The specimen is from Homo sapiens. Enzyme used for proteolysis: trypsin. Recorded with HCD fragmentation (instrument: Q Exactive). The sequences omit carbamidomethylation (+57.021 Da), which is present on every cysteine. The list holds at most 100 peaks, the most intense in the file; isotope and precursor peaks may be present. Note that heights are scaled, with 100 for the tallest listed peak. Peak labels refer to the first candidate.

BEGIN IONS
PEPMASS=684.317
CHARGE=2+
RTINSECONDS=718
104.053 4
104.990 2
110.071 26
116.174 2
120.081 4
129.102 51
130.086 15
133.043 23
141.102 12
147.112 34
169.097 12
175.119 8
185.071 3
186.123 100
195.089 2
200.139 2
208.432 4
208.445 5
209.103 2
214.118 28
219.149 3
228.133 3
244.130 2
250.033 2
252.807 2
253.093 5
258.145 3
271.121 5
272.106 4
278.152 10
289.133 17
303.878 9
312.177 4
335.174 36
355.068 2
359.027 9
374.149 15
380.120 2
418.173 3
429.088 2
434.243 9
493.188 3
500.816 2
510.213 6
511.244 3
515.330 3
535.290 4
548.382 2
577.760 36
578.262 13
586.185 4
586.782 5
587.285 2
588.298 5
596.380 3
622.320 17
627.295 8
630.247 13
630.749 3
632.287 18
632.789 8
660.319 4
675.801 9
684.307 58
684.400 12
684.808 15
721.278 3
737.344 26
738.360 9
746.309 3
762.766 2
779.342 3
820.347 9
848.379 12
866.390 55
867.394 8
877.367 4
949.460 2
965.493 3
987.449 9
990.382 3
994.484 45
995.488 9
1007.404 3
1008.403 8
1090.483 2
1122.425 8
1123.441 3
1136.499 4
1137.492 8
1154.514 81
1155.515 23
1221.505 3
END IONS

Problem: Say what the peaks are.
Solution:
mz,ion
147.112,y1
278.152,y2
335.174,y3
434.243,y4
535.290,y5
622.320,y6
737.344,y7
866.390,y8
994.484,y9
1154.514,y10
577.760,y10^2
627.295,y11^2
214.118,b2
374.149,b3
746.309,b6
1090.483,b10
129.102,y1-18
130.086,y1-17
848.379,y8-18
1136.499,y10-18
1137.492,y10-17
186.123,a2
675.801,parent-17^2
258.145,int. KE
289.133,int. CK
418.173,int. CKE
104.053,immonium M
133.043,immonium C(cam)
578.262,y10^2+i
867.394,y8+i
995.488,y9+i
1155.515,y10+i

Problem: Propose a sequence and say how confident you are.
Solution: NVCKEN[Deamidated]STVGMK (firm, 99%)

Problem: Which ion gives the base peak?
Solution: The ion a2 gives the peak at m/z 186.123; it corresponds to the first 2 residues (NV), charge 1+, minus CO.

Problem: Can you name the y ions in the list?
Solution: y1, y2, y3, y4, y5, y6, y7, y8, y9, y10 and y11.